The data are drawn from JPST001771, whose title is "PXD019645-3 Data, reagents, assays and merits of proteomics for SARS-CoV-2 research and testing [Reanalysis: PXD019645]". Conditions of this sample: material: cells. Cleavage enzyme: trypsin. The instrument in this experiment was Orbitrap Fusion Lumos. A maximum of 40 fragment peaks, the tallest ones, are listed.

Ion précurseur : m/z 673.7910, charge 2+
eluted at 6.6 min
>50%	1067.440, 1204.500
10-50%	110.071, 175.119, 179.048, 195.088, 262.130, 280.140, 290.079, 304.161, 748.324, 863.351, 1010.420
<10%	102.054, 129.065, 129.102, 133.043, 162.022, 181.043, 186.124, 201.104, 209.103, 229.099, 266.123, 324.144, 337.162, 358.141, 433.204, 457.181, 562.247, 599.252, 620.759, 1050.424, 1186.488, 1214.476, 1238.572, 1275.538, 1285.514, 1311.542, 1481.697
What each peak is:
y1+ +R 175.119
y2+ +E 304.161
y3+ +E 433.204
y4+ +E 562.247
y5+ +W 748.324
y6+ +D 863.351
y7+ +F 1010.420
y8+ +G 1067.440
y9+ +H 1204.500
y10+ +A 1275.538
b3+ +AAH 280.140
b4+ +G 337.162
b6+ +FD 599.252
y8-NH3+ 1050.424
y9-H2O+ 1186.488
b3-H2O+ 262.130
internal-HG 195.088
internal-AH 209.103
internal-AHG 266.123
internal-HGFD 457.181
Imm-E 102.054
Imm-H 110.071
Peptide: AAHGFDWEEER
Reliability: very high
Modifications: none; Molecular formula: C59H79N17O20; Theoretical neutral mass: 1345.5687 Da; Intensity explained: 82%; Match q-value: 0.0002; Order not shown by the fragments: none